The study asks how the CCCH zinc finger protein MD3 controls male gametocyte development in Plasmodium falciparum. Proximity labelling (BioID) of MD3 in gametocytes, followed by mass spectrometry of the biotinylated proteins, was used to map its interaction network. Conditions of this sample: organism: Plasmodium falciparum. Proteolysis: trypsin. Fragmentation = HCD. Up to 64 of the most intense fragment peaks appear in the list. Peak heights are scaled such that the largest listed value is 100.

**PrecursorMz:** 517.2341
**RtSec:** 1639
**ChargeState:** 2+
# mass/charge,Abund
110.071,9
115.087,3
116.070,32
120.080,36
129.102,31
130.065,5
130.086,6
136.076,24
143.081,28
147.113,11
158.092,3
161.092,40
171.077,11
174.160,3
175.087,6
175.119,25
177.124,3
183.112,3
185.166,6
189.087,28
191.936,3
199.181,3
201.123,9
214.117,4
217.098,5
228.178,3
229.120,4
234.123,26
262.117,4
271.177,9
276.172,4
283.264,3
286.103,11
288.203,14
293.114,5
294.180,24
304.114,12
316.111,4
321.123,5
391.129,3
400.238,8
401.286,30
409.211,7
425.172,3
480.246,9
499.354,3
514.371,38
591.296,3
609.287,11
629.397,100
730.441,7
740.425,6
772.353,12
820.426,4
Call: NFYEADFK
Conf.: 99%
Modified residues: none; Elemental formula: C49H64N10O15; Mass error: -1.6 ppm; Intensity explained: 29%; Cleavages seen: 6 of 7; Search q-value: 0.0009; Precursor neutral mass: 1032.454 Da; Residues the ladder does not order: N1-F2
Peaks accounted for:
120.080 imm F
129.102 y1-H2O
130.086 y1-NH3
136.076 imm Y
147.113 y1
234.123 a2
262.117 b2
276.172 y2-H2O
294.180 y2
409.211 y3
480.246 y4
609.287 y5
772.353 y6